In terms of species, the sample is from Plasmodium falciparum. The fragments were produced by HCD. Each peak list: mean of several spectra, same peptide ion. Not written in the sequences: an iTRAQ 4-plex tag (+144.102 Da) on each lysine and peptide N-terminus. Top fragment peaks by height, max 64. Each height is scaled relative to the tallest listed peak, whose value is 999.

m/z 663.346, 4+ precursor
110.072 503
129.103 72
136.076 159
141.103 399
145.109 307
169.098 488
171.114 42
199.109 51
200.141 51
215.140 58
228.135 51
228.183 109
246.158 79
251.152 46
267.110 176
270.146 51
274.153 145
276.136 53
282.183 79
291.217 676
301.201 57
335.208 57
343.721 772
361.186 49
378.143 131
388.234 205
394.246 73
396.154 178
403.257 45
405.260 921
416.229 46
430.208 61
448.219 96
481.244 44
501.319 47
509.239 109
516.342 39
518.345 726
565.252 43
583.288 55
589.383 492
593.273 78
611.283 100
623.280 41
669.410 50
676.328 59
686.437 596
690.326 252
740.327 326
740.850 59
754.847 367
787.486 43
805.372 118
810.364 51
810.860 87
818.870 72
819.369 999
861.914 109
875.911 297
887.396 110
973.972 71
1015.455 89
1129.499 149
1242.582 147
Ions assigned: y1 +K 291.217, y2 +N 405.260, y3 +L 518.345, y4 +A 589.383, y5 +P 686.437, y5(2+) 343.721, y6 +T 787.486, y6(2+) 394.246, b1 +E 274.153, b2 +S 361.186, b3 +S 448.219, b4 +Y 611.283, b5 +E 740.327, b6 +F 887.396, b7 +Q 1015.455, b8 +N 1129.499, b9 +I 1242.582, b10(2+) +H 690.326, b11(2+) +E 754.847, b12(2+) +E 819.369, b13(2+) +I 875.911, y2-NH3 388.234, y3-NH3 501.319, y5-NH3 669.410, y5-NH3(2+) 335.208, b3-H2O 430.208, b4-H2O 593.273, b12-H2O(2+) 810.364, b12-NH3(2+) 810.860, b15-H2O(2+) 973.972, a1 246.158, a4 583.288, int PA-CO 141.103, int PA 169.098, int TP-CO 171.114, int TP 199.109, int NI-CO 200.141, int LT 215.140, int NI 228.135, int IH 251.152, int HE 267.110, int TPA 270.146, int FQ 276.136, int PAL 282.183, int HEE-H2O 378.143, int HEE 396.154, int IHEE 509.239, imm. H 110.072, imm. Y 136.076, cleaved tag 145.109
Potential peptides: {"ESSYEFQNIHEEILTPALNK": "high"}
Elemental formula: C113[13C]6H184N28[15N]2O38
Matched intensity: 92%
Cleavages seen: 19 of 19
Stretches of unproven order: none